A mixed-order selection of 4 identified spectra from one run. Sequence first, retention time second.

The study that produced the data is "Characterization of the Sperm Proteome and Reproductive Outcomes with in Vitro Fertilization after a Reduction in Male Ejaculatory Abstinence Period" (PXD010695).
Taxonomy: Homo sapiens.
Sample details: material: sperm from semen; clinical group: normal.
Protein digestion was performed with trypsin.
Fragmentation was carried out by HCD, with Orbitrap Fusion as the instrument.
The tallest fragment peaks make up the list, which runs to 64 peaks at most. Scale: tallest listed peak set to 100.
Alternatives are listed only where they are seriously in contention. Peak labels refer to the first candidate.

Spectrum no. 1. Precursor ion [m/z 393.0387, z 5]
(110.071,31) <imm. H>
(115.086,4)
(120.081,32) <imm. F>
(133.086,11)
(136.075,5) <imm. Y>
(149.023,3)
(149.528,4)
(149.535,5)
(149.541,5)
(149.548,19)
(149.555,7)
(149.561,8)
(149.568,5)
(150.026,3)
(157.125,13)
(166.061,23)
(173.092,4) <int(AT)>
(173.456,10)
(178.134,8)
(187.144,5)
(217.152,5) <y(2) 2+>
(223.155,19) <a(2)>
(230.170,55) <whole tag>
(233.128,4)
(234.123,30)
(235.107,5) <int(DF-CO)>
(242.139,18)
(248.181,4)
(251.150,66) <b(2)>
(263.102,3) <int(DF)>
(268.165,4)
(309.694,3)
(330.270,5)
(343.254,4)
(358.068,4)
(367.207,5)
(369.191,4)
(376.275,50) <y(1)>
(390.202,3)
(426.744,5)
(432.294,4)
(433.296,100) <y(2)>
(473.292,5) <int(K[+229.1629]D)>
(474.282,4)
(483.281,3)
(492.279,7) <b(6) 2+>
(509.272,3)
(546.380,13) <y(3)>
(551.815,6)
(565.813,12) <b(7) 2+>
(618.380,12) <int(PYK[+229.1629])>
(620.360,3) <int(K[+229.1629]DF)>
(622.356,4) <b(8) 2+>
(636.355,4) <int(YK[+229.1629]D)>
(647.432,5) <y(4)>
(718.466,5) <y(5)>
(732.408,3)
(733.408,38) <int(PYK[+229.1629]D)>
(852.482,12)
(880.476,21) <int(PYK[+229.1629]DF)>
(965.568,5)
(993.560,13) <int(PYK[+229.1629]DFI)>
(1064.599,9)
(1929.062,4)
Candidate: LHPYK[+229.1629]DFIATLGK[+229.1629], probability 99%
tR = 26.1 min

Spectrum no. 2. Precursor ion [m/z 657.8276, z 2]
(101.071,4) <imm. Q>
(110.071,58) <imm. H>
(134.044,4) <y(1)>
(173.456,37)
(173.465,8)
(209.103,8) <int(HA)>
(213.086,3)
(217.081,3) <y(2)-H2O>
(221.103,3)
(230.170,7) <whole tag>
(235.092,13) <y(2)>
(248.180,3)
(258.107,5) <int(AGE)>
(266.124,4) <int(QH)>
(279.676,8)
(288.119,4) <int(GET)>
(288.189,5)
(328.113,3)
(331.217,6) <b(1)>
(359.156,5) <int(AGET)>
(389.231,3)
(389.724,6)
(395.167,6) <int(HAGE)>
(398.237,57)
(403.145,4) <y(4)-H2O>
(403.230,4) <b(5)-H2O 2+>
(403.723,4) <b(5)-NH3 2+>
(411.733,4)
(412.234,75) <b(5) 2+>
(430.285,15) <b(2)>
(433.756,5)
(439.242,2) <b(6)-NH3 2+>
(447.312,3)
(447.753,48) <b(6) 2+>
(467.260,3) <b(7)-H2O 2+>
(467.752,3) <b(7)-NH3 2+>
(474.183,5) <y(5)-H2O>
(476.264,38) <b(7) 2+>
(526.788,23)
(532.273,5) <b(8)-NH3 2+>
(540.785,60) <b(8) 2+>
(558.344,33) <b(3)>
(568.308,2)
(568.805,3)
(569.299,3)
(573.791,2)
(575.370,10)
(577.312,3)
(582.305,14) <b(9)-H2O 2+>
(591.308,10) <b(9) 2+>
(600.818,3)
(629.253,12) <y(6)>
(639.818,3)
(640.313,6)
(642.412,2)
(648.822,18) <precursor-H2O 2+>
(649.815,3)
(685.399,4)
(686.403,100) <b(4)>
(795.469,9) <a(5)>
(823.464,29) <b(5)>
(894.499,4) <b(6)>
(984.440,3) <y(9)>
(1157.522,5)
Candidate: [+229.1629]-TVQQHAGETD, probability 99%
tR = 8.8 min

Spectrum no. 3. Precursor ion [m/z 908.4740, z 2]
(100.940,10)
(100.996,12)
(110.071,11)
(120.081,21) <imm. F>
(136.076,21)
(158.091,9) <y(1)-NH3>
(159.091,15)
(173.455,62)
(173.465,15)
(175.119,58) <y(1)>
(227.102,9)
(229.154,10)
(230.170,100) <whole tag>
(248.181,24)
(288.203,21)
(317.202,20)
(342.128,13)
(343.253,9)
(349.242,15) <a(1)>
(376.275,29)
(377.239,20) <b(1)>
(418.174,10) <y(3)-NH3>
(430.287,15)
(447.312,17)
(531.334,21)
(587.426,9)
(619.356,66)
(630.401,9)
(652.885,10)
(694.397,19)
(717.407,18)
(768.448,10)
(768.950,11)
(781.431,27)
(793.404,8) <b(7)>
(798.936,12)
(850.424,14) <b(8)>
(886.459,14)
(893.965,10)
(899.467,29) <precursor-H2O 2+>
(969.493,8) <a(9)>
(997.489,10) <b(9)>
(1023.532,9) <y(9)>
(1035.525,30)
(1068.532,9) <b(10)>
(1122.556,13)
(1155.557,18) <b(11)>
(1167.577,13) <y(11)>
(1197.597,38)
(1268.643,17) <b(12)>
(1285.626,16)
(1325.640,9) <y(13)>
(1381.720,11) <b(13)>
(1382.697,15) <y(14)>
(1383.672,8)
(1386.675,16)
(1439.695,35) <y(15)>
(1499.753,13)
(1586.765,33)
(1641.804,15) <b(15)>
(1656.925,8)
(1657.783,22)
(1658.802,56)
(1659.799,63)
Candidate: [+229.1629]-FGGGTGSGFASLLMER, probability 90%
tR = 33.1 min

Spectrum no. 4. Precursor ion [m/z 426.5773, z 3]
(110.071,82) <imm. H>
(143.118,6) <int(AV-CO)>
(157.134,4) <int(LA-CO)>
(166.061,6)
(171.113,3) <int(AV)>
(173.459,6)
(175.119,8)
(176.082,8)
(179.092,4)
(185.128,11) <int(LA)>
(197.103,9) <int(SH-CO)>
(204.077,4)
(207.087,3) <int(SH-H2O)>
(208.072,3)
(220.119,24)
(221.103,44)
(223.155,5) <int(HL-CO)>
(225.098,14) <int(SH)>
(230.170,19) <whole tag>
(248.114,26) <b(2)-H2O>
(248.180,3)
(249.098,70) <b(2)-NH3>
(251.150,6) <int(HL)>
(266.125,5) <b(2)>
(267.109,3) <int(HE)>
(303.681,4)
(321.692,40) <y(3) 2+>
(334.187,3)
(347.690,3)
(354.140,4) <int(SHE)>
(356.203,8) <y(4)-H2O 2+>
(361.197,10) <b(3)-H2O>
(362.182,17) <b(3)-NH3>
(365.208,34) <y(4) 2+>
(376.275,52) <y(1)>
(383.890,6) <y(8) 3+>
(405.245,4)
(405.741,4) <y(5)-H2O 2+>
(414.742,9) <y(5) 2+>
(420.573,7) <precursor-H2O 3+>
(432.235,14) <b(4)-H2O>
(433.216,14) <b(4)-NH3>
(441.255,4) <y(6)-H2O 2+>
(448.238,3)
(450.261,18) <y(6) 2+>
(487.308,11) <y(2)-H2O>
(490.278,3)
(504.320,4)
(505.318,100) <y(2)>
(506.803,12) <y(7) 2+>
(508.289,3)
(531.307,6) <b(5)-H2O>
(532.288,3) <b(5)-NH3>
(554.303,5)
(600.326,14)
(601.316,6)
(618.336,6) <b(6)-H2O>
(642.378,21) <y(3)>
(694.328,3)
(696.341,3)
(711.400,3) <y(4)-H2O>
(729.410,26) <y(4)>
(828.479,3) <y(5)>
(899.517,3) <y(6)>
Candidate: QHLAVSHEK[+229.1629], probability 99%
tR = 7.6 min